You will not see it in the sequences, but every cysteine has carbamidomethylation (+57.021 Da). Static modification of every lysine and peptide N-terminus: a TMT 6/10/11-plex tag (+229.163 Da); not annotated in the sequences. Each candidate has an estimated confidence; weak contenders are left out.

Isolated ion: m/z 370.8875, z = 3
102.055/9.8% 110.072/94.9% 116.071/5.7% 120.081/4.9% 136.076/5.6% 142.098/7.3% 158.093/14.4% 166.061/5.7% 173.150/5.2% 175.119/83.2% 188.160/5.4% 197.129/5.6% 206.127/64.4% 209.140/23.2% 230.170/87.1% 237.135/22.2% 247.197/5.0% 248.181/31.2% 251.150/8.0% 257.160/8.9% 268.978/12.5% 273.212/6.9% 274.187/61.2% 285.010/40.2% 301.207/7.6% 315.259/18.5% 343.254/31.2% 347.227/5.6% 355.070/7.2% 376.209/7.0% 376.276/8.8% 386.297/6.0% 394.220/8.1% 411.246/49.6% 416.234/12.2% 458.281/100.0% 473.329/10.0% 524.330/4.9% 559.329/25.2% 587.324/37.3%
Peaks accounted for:
| m/z | ion |
|---|---|
| 175.119 | y1 |
| 274.187 | y2 |
| 411.246 | y3 |
| 206.127 | y3^2+ |
| 524.330 | y4 |
| 343.254 | b1 |
| 458.281 | b2 |
| 587.324 | b3 |
| 158.093 | y1-17 |
| 257.160 | y2-17 |
| 394.220 | y3-17 |
| 315.259 | a1 |
| 559.329 | a3 |
| 209.140 | int. HV-28 |
| 237.135 | int. HV |
| 251.150 | int. IH |
| 102.055 | immonium E |
| 110.072 | immonium H |
| 230.170 | cleaved tag |
Candidate: IDEIHVR, near certain, 99%
Elemental formula: C46[13C]4H84N13[15N]O14 | Error: +1.0 ppm | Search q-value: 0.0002 | Neutral mass: 1109.641 Da | Order not fixed by the main ion series: none

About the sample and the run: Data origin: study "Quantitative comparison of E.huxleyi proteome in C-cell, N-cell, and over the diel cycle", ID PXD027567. Sampled organism(s): Emiliania huxleyi. Protease used: trypsin. Acquisition: HCD on Q Exactive HF.